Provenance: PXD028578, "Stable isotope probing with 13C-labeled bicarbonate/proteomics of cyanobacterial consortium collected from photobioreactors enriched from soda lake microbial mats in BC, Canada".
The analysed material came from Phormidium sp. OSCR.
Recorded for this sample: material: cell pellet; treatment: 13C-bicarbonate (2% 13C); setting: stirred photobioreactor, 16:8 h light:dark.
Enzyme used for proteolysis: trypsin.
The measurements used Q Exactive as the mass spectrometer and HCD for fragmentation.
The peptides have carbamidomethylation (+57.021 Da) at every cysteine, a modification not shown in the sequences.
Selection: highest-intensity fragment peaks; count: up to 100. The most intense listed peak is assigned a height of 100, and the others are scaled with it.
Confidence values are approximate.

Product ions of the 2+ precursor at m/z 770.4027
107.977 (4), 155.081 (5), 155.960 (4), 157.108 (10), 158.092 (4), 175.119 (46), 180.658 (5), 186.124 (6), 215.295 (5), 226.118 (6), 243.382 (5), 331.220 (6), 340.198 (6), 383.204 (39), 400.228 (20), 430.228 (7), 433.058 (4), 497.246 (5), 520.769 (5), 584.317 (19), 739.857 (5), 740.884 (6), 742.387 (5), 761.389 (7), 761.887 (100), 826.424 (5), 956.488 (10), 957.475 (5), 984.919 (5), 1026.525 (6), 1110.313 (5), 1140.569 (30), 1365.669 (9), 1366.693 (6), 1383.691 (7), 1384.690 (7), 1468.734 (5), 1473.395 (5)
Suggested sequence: RGAGIENQLSNPGAR
Reliability: good, 90%
Modified residues: none
Error: -0.3 ppm
Intensity explained: 76%
Backbone bonds with an ion: 6 of 14
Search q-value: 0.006
Explained peaks:
- parent-NH3^2, 761.887
- y1, 175.119
- y4-NH3, 383.204
- b11, 1140.569
- y4, 400.228
- b6, 584.317
- y1-H2O, 157.108
- y9, 956.488
- b14, 1365.669
- y14 M+1, 1384.690
- parent-H2O^2, 761.389
- y14, 1383.691
- b10, 1026.525
- internal PGA, 226.118
- internal PG, 155.081
- y5-NH3, 497.246
- b8, 826.424
- y1-NH3, 158.092